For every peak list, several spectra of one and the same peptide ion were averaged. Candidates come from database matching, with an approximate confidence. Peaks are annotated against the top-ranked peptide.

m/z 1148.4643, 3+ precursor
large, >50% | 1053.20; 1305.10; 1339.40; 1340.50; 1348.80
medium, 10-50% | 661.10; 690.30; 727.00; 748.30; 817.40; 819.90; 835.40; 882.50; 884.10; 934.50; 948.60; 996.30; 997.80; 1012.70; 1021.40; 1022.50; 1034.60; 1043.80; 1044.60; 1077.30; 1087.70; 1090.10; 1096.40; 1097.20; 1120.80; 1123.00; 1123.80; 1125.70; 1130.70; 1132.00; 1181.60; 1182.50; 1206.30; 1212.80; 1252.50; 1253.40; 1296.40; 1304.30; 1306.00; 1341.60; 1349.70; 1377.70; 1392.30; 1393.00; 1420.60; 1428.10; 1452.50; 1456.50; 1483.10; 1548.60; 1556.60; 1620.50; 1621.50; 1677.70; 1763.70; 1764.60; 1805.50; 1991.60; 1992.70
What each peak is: {"y7": 690.30, "y9 +DE": 934.50, "y10 +S": 1021.40, "y11 +C(cam)": 1181.60, "y12 +A": 1252.50, "y13 +S": 1339.40, "y14 +I": 1452.50, "y14^2": 727.00, "y16^2 +GE": 819.90, "y17^2 +Q": 884.10, "y18^2 +E": 948.60, "y19^2 +Q": 1012.70, "y20^2 +E": 1077.30, "y22^2 +EE": 1206.30, "y24^2 +PT": 1305.10, "y25^2 +S": 1348.80, "y26^2 +S": 1392.30, "b8": 661.10, "b9 +S": 748.30, "b10 +S": 835.40, "b15": 1420.60, "b16 +Q": 1548.60, "b17 +E": 1677.70, "b20 +QGE": 1991.60, "b20^2": 996.30, "b21^2 +I": 1053.20, "b22^2 +S": 1096.40, "b23^2 +A": 1132.00, "b27^2": 1377.70, "b29^2 +GT": 1456.50, "b31^2 +AQ": 1556.60, "b23-H2O^2": 1123.00, "b30-H2O^2": 1483.10, "y10 iso1": 1022.50, "y11 iso1": 1182.50, "y12 iso1": 1253.40, "y13 iso1": 1340.50, "b20 iso1": 1992.70}
Interpretation: EGGGDSSASSPTEEEQEQGEISAC(cam)SDEGTAQEGK (highly likely, 90%)
Elemental formula: C132H207N39O67S
Explained intensity: 68%
Bonds covered: 18 of 33
Protein: MARCKS-related protein (Marcksl1, Q9EPH2)
Position in protein: 111-144
Protein's organism: Rattus norvegicus
Order not fixed by the main ion series: E1-A8, P11-T12, G19-E20, D26-E27, G28-T29, A30-Q31, E32-K34

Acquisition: Organism of origin: Rattus norvegicus. Fragmentation | CID. Fragments were measured at unit resolution, so match them within 0.5 m/z.